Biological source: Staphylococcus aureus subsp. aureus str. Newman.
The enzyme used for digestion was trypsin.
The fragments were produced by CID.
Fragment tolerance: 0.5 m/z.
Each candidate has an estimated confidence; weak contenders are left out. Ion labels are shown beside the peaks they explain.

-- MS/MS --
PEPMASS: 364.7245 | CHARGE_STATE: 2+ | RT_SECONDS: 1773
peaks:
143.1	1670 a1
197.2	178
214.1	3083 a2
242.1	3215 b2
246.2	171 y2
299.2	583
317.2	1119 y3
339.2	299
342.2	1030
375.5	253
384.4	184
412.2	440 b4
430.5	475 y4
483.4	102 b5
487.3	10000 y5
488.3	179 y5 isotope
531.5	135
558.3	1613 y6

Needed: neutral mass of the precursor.
The m/z less the proton mass (1.00728), all multiplied by 2, is 727.434 Da.

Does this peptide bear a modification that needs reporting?
Yes, the peptide bears carbamidomethylation on the N-terminus.

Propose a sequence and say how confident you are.
(+57.02)-IAGIAAR - 85%; or other - 15%

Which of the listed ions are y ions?
y2, y3, y4, y5 and y6.

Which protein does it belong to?
Alkaline shock protein 23 (asp23, P0A0P8), residues 52 to 58 (shared; other genes: 4).

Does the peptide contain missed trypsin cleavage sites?
None present.

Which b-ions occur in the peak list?
b2, b4 and b5.